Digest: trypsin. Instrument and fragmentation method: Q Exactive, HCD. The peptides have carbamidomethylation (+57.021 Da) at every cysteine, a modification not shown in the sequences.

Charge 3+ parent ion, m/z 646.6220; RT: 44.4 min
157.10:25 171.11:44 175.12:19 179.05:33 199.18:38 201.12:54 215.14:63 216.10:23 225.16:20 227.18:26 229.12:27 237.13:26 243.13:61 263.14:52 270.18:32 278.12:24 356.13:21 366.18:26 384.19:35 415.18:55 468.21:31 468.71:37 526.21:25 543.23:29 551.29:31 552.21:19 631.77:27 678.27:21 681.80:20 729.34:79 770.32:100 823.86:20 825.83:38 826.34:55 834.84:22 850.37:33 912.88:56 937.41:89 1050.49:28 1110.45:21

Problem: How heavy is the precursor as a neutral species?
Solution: Taking the proton mass 1.00728 off the m/z and then multiplying by 3 gives 1936.844 Da.

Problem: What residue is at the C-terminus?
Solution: It is cysteine (C).

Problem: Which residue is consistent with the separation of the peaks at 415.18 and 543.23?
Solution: The residue mass of glutamine (Q) is 128.06, which matches the gap of 128.05.

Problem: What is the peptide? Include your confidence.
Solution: LGVEPSHDDCVSVQHVC
Estimated probability: 99%

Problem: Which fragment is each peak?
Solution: 179.05 [y1], 278.12 [y2], 415.18 [y3], 543.23 [y4], 729.34 [y6], 678.27 [y11^2], 770.32 [y13^2], 834.84 [y14^2], 912.88 [y16^2], 171.11 [b2], 270.18 [b3], 1110.45 [b10], 526.21 [y4-17], 825.83 [y14-18^2], 157.10 [int GV], 201.12 [int VE-28], 229.12 [int VE], 237.13 [int HV]

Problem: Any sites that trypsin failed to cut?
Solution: No missed sites.

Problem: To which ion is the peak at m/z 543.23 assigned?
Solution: The signal at m/z 543.23 corresponds to y4, namely the last 4 residues (QHVC), charge 1+.

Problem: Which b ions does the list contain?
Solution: b2, b3 and b10.

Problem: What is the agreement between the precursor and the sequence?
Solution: The expected m/z is 646.6209, making the error +1.8 ppm.